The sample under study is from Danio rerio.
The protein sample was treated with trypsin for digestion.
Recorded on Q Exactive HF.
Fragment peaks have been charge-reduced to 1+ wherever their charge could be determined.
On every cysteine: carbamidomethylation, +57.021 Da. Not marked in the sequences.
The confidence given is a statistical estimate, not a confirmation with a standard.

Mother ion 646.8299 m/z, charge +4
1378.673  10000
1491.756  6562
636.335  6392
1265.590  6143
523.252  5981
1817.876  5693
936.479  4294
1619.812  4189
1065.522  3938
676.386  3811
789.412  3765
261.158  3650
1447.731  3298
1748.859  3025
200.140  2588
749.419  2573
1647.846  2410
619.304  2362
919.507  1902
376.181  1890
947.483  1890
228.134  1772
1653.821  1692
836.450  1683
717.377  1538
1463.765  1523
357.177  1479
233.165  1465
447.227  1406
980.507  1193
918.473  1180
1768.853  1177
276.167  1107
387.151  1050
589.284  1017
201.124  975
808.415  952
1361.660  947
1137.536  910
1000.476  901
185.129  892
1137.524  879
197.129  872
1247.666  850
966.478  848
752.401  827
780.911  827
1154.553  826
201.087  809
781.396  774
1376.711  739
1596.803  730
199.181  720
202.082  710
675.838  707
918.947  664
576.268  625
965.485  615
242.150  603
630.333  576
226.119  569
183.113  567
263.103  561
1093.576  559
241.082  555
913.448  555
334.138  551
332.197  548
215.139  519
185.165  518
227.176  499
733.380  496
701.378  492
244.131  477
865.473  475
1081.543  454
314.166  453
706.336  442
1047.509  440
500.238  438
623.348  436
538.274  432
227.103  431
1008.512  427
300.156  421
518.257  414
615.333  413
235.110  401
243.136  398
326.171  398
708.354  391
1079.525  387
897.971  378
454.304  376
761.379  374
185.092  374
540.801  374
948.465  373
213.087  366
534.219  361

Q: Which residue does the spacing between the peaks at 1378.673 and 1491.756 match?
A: Gap: 113.083 | Match: leucine or isoleucine (L/I) | Residue mass: 113.084

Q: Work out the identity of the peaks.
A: 261.158 y2, 376.181 y3, 523.252 y4, 636.335 y5, 749.419 y6, 836.450 y7, 965.485 y8, 202.082 b2, 1000.476 b9, 1137.524 b10, 1265.590 b11, 1378.673 b12, 1491.756 b13, 1619.812 b14, 1748.859 b15, 244.131 y2-NH3, 619.304 y5-NH3, 947.483 y8-H2O, 948.465 y8-NH3, 538.274 y9-H2O 2+, 1817.876 b16-H2O, 966.478 b17-NH3 2+, 1463.765 a13, 183.113 int. SL-H2O, 199.181 int. LI-CO, 200.140 int. NI-CO, 201.124 int. SL, 215.139 int. LE-CO, 227.176 int. LI, 228.134 int. NI, 235.110 int. FD-CO, 242.150 int. QL, 243.136 int. LE, 263.103 int. FD, 300.156 int. LEG

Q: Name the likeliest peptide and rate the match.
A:
- SNIDRLEGDHQLIQESLIFDNK (0.99)